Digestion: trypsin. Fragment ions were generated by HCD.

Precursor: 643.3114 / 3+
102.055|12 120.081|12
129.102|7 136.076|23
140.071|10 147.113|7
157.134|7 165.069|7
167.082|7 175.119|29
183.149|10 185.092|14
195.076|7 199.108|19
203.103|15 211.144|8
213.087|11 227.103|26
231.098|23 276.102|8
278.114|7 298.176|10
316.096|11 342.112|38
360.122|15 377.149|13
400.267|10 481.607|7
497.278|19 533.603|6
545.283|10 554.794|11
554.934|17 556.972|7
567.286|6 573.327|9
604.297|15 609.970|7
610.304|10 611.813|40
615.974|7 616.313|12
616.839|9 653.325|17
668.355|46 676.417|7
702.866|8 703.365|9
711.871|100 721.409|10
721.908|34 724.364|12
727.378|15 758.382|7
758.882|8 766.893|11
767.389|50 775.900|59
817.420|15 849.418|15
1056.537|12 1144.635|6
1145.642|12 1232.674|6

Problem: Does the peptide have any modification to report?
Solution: Yes, it is modified: oxidation on M3.

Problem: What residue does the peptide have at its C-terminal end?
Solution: R, arginine.

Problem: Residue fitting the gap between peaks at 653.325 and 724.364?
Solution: The separation is 71.039, consistent with alanine (A) at residue mass 71.037.

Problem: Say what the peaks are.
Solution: 711.871 [y12++], 775.900 [y13++], 767.389 [y13-NH3++], 668.355 [y11++], 611.813 [y10++], 175.119 [y1], 136.076 [imm(Y)], 231.098 [b2], 497.278 [y8++], 653.325 [y5], 203.103 [a2], 849.418 [y14++], 817.420 [y14-CH4SO++], 360.122 [b3-H2O], 377.149 [TM(+15.99)Q internal], 102.055 [a1], 724.364 [y6], 766.893 [y13-H2O++], 554.794 [y9++], 213.087 [b2-H2O], 703.365 [y12-H2O++ isotope], 702.866 [y12-H2O++], 276.102 [M(+15.99)Q internal]

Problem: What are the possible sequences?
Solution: ETM(+15.99)QSLNDRLASYLDR
P(correct): 99%